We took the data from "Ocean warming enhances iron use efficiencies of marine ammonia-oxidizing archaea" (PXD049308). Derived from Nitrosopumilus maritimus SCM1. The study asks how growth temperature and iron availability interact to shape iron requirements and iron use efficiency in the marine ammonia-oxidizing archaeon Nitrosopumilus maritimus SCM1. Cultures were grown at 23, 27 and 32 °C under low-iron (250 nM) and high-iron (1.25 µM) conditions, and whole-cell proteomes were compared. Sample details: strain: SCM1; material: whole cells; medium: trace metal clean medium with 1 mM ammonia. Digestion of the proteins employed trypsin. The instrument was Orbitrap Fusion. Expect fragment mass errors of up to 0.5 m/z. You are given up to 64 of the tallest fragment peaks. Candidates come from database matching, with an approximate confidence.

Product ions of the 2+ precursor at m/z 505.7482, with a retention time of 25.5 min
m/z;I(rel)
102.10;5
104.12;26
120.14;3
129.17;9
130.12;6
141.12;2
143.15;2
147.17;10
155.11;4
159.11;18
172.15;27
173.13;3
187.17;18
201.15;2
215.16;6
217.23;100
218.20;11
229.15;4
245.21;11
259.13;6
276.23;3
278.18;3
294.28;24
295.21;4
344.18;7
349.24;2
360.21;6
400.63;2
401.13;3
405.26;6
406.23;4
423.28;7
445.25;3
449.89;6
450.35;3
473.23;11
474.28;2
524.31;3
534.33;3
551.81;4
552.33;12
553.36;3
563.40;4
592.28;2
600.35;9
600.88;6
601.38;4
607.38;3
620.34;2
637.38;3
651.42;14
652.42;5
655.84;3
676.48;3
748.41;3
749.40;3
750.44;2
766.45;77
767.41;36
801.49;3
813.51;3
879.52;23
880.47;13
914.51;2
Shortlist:
  MIDVEEFK	0.99
Precursor error: +2.8 ppm
Matched intensity: 60%
Protein match: Uncharacterized protein (Nmar_1759, A9A3V5)
Measured neutral mass: 1009.482 Da
Identified fragments:
147.17 y(1)
294.28 y(2)
423.28 y(3)
552.33 y(4)
651.42 y(5)
766.45 y(6)
879.52 y(7)
245.21 b(2)
360.21 b(3)
129.17 y(1)-H2O
276.23 y(2)-H2O
405.26 y(3)-H2O
534.33 y(4)-H2O
748.41 y(6)-H2O
749.40 y(6)-NH3
217.23 a(2)
120.14 immonium F
553.36 y(4) iso1
652.42 y(5) iso1
767.41 y(6) iso1
880.47 y(7) iso1